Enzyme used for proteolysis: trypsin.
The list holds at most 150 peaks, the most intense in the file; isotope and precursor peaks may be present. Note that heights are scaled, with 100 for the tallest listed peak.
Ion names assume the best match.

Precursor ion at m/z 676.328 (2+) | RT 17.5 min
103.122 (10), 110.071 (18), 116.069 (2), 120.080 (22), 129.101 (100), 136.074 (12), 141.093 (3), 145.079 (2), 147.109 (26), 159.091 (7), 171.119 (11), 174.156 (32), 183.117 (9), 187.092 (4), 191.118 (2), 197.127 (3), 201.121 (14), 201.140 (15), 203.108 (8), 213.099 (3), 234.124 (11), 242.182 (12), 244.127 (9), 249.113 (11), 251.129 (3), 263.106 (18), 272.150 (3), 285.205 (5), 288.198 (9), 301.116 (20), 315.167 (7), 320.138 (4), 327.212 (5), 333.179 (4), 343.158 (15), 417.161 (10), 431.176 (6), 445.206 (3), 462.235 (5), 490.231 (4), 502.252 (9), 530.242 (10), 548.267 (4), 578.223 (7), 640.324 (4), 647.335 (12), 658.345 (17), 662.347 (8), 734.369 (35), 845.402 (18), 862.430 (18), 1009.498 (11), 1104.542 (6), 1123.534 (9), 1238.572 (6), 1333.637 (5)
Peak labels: y1-18 (129.10); y7 (734.37); immonium F (120.08); int(NDA) (301.12); y8 (862.43); y8-17 (845.40); b3 (343.16); a2 (201.12); y6 (647.34); y9 (1009.50); y10 (1123.53); a3 (315.17); y11 (1238.57); a4 (462.24); b4 (490.23); y3 (333.18)
Candidates:
- LDNFQSSLNDAK	0.99
Elemental formula: C57H90N16O22; Calculated monoisotopic mass: 1350.6416 Da; Matched intensity: 47%; Cleavages seen: 7 of 11; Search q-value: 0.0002; Observed mass: 1350.641 Da; Residues whose order the peaks leave open: S7-N9, D10-K12